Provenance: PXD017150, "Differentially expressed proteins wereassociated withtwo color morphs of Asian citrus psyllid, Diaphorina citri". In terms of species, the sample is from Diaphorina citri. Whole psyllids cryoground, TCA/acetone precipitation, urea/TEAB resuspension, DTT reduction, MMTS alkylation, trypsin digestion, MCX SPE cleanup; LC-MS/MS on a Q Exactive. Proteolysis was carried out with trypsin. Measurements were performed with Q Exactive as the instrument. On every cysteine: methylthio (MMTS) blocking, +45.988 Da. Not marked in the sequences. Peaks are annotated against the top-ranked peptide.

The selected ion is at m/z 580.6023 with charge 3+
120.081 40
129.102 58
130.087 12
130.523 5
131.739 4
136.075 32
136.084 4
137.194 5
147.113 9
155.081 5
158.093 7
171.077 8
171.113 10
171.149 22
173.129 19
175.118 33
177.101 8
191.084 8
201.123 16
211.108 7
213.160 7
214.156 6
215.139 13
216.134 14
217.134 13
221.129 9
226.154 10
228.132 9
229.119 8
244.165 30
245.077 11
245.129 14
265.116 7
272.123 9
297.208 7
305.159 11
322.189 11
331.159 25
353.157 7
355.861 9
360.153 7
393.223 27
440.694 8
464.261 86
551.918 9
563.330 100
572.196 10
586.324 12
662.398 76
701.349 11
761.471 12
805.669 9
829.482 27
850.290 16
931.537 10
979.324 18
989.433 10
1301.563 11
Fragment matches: 175.118 y1; 322.189 y2; 393.223 y3; 464.261 y4; 563.330 y5; 662.398 y6; 761.471 y7; 850.290 b9; 979.324 b10; 158.093 y1-NH3; 305.159 y2-NH3; 191.084 a2; 171.113 int VA; 201.123 int EV-CO; 211.108 int EV-H2O; 229.119 int EV; 245.077 int DE; 120.081 imm F
Suggested sequence: MSGGATDDDEVVVAAFR [99%]
Modified residues: none
Formula: C72H114N20O28S
Precursor mass error: +1.1 ppm
Matched intensity: 50%
Protein's organism: Diaphorina citri